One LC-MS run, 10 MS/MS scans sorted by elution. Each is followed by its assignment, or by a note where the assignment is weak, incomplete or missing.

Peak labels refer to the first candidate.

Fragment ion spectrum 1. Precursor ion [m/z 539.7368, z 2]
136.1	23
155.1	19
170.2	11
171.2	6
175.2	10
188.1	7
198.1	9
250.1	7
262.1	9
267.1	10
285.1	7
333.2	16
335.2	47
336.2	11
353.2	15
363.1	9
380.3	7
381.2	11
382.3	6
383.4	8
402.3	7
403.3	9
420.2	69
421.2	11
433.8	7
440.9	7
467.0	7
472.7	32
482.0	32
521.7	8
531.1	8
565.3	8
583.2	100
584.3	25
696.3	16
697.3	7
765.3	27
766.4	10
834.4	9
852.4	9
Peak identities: 583.2 = y5, 420.2 = y4, 765.3 = y7-H2O, 584.3 = y5 13C, 136.1 = immonium Y, 696.3 = y6, 333.2 = y3, 421.2 = y4 13C, 766.4 = y7-H2O 13C, 175.2 = y1, 852.4 = y8-H3PO4, 262.1 = y2, 198.1 = b2-H3PO4, 565.3 = y5-H2O, 402.3 = y4-H2O, 697.3 = y6 13C, 285.1 = b3-H3PO4
ID: QS[+79.9663]SIYSASR, 0.60 or QSS[+79.9663]IYSASR, 0.40

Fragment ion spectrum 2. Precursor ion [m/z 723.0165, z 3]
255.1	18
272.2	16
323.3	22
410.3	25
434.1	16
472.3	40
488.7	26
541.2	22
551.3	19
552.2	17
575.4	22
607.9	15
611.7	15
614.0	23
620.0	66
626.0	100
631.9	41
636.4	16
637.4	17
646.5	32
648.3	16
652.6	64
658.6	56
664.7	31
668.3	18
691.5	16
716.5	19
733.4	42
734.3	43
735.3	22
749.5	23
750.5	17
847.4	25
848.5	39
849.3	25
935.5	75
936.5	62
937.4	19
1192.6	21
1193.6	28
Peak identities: 935.5 = y9, 734.3 = b6, 733.4 = y7, 848.5 = y8, 646.5 = y6, 847.4 = b7 or b16(2+), 849.3 = y8 13C, 749.5 = b7-H3PO4, 575.4 = y5, 735.3 = b6 13C, 1192.6 = y12, 551.3 = b10-H2O(2+), 716.5 = y7-NH3 or b6-H2O, 255.1 = y2-NH3, 636.4 = b6-H3PO4, 272.2 = y2, 607.9 = b11-H2O(2+)
ID: RHS[+79.9663]TTAIQGSISDSATTTPR, 0.40 or RHST[+79.9663]TAIQGSISDSATTTPR, 0.30 or RHSTT[+79.9663]AIQGSISDSATTTPR, 0.20 or RHSTTAIQGS[+79.9663]ISDSATTTPR, 0.05

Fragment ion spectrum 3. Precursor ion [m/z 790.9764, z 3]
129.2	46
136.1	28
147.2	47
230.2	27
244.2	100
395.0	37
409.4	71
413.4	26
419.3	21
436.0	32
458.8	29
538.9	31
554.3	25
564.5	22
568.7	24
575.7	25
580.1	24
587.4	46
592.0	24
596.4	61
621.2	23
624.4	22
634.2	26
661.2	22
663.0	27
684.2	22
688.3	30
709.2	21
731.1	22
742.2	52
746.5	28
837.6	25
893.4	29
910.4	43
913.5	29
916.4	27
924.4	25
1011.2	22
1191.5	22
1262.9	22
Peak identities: 244.2 = y2, 409.4 = b7(2+), 596.4 = b10(2+), 147.2 = y1, 129.2 = a2 or y1-H2O, 587.4 = b10-H2O(2+), 538.9 = b9(2+), 688.3 = b6, 458.8 = b8(2+), 916.4 = b8, 924.4 = y8-H3PO4 or b16(2+), 621.2 = y5-H2O, 1191.5 = b10
ID: VGQHEHEVC[+57.0215]DASDS[+79.9663]TDS[+79.9663]IPK, 0.30 or VGQHEHEVC[+57.0215]DASDS[+79.9663]T[+79.9663]DSIPK, 0.25 or VGQHEHEVC[+57.0215]DASDST[+79.9663]DS[+79.9663]IPK, 0.15 or VGQHEHEVC[+57.0215]DAS[+79.9663]DSTDS[+79.9663]IPK, 0.15

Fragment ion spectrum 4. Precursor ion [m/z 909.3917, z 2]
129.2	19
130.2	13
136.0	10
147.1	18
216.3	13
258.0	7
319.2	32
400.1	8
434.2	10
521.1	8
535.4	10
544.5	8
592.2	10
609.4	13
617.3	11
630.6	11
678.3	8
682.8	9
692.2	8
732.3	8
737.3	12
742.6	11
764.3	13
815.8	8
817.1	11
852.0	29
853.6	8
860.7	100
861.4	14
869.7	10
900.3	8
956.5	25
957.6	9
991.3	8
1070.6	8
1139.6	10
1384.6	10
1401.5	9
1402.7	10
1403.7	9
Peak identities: nothing assigned
ID: no peptide assigned

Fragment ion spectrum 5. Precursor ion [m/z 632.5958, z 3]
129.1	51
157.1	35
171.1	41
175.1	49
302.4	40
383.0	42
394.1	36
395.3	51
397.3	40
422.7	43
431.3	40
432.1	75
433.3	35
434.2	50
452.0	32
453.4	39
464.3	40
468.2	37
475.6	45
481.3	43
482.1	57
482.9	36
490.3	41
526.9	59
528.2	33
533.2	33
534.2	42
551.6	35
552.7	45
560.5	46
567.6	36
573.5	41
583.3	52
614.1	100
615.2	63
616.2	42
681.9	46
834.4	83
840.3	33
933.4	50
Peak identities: 834.4 = y8, 482.1 = b8(2+), 129.1 = y1-H2O, 434.2 = y4, 933.4 = y9, 560.5 = b10(2+), 481.3 = b4, 394.1 = b3, 533.2 = y5
ID: T[+79.9663]PDSDHDDVGDEVSSIK, 0.80 or TPDS[+79.9663]DHDDVGDEVSSIK, 0.05

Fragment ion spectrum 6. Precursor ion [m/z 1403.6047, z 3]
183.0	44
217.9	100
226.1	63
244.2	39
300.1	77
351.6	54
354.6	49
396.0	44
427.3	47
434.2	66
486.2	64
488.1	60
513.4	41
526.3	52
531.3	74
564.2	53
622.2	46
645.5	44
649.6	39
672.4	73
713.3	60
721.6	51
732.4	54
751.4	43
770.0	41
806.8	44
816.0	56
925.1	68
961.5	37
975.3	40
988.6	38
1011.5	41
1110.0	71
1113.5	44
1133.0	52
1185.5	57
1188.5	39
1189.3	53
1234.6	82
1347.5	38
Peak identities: 217.9 = y2 or y4(2+), 531.3 = y5, 434.2 = y4, 713.3 = b13(2+), 732.4 = y7, 645.5 = y6, 975.3 = y9, 244.2 = b2
ID: ENEPVAEVADENKMPEDTTDVEQVAS[+79.9663]PNDNESNPSEAK, 0.55

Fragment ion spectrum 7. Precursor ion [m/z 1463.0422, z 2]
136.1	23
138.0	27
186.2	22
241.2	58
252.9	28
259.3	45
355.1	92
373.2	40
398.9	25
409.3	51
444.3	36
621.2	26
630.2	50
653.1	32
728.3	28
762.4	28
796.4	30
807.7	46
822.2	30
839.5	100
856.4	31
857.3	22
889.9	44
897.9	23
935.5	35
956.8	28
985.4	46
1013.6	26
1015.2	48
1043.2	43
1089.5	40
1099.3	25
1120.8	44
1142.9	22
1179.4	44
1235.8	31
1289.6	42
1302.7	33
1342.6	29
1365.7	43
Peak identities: 355.1 = b3-H2O, 241.2 = b2-H2O, 630.2 = y5, 985.4 = y8, 259.3 = b2, 1043.2 = b9-H2O, 373.2 = b3, 444.3 = b4, 856.4 = y7
ID: EENAEEDDES[+79.9663]EWS[+79.9663]DDEPEVVREK, 0.90
Calculated mass: 2924.0434 Da
Precursor error: +9.0 ppm

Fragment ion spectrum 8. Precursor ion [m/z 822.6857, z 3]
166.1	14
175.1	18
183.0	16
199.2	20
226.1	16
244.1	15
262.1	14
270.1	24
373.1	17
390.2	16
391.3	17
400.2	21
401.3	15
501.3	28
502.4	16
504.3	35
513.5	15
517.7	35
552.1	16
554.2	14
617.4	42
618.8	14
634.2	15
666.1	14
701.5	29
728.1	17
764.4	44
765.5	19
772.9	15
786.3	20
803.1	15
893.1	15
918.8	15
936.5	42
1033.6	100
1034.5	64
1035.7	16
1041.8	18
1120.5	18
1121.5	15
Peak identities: 1033.6 = y9, 1034.5 = y9 13C, 764.4 = y6, 936.5 = y8, 617.4 = y5, 504.3 = y4, 765.5 = y6 13C, 1120.5 = y10, 175.1 = y1 or b2, 391.3 = b4-H3PO4, 373.1 = y3-NH3, 390.2 = y3, 1121.5 = y10 13C, 803.1 = b17-H3PO4(2+), 262.1 = y2
ID: SSFS[+79.9663]GASSNEPTNSPGDFLNQSR, 0.20 or SS[+79.9663]FSGASSNEPTNSPGDFLNQSR, 0.20 or S[+79.9663]SFSGASSNEPTNSPGDFLNQSR, 0.20 or SSFSGAS[+79.9663]SNEPTNSPGDFLNQSR, 0.15

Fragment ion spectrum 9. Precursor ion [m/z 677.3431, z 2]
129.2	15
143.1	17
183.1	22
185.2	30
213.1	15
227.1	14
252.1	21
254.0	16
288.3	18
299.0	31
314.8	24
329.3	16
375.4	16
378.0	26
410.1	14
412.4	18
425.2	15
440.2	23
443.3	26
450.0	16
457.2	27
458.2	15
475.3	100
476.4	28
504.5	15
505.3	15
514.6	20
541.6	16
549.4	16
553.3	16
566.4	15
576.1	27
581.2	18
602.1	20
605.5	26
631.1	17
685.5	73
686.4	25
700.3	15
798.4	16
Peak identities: 475.3 = y5, 685.5 = y7, 476.4 = y5 13C, 443.3 = b4, 378.0 = y4, 686.4 = y7 13C, 798.4 = y8, 425.2 = b4-H2O, 129.2 = y1-H2O
ID: STSS[+79.9663]LLPLPGSSK, 0.50 or S[+79.9663]TSSLLPLPGSSK, 0.20 or ST[+79.9663]SSLLPLPGSSK, 0.10 or STS[+79.9663]SLLPLPGSSK, 0.05

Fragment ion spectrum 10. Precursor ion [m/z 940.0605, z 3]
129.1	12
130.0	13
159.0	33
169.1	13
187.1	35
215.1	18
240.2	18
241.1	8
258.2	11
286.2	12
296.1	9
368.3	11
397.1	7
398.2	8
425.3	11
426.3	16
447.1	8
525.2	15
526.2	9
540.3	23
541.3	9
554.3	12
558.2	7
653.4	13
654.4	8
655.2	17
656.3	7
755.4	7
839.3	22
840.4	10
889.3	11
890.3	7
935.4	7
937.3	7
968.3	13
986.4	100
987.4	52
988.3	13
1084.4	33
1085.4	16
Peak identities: 986.4 = y9-H3PO4, 187.1 = a2, 1084.4 = y9, 159.0 = immonium W, 215.1 = b2, 130.0 = y1-H2O, 286.2 = b3, 258.2 = a3 or b5(2+), 889.3 = y8-H3PO4, 447.1 = y4-H3PO4, 755.4 = b7-NH3, 935.4 = b8
ID: DVANDQEYFKPAAWVPPTEDDS[+79.9663]DE, 0.70 or DVANDQEYFKPAAWVPPT[+79.9663]EDDSDE, 0.20

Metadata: This sample is of Saccharomyces cerevisiae origin. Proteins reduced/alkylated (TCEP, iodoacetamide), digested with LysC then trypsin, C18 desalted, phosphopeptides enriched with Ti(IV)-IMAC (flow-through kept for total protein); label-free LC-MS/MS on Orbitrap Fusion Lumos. Proteins were subjected to digestion with trypsin. Instrument of acquisition: Orbitrap Fusion Lumos. The fragment scans are low resolution (about ±0.5 m/z).